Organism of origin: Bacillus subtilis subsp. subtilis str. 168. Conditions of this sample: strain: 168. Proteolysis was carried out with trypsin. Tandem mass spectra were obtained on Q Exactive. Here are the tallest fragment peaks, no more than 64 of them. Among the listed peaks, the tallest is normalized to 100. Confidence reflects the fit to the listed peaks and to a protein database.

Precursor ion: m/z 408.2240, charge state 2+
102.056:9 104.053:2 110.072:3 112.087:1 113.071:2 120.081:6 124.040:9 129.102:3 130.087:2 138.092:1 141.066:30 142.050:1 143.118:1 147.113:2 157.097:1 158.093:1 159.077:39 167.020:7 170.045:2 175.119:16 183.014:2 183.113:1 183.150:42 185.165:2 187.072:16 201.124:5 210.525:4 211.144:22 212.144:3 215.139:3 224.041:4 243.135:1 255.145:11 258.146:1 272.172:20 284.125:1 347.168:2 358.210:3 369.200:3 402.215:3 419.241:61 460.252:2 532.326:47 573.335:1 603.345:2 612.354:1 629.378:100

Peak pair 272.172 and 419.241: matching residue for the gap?
Subtraction gives 147.069, which matches the residue mass of phenylalanine (F) (147.068).

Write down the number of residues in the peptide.
7 residues in total.

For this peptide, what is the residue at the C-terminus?
Arginine, symbol R.

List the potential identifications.
GEPLFPR
Certainty: secure

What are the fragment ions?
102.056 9 E immonium
104.053 2 n/a
110.072 3 n/a
112.087 1 R-NH3 immonium
113.071 2 n/a
120.081 6 F immonium
124.040 9 n/a
129.102 3 n/a
130.087 2 n/a
138.092 1 n/a
141.066 30 n/a
142.050 1 n/a
143.118 1 n/a
147.113 2 n/a
157.097 1 n/a
158.093 1 y1-NH3
159.077 39 a2
167.020 7 n/a
170.045 2 n/a
175.119 16 y1
183.014 2 n/a
183.113 1 n/a
183.150 42 internal PL-CO
185.165 2 n/a
187.072 16 b2
201.124 5 n/a
210.525 4 n/a
211.144 22 internal PL
212.144 3 n/a
215.139 3 n/a
224.041 4 n/a
243.135 1 n/a
255.145 11 y2-NH3
258.146 1 n/a
272.172 20 y2
284.125 1 b3
347.168 2 n/a
358.210 3 n/a
369.200 3 n/a
402.215 3 y3-NH3
419.241 61 y3
460.252 2 n/a
532.326 47 y4
573.335 1 n/a
603.345 2 n/a
612.354 1 y5-NH3
629.378 100 y5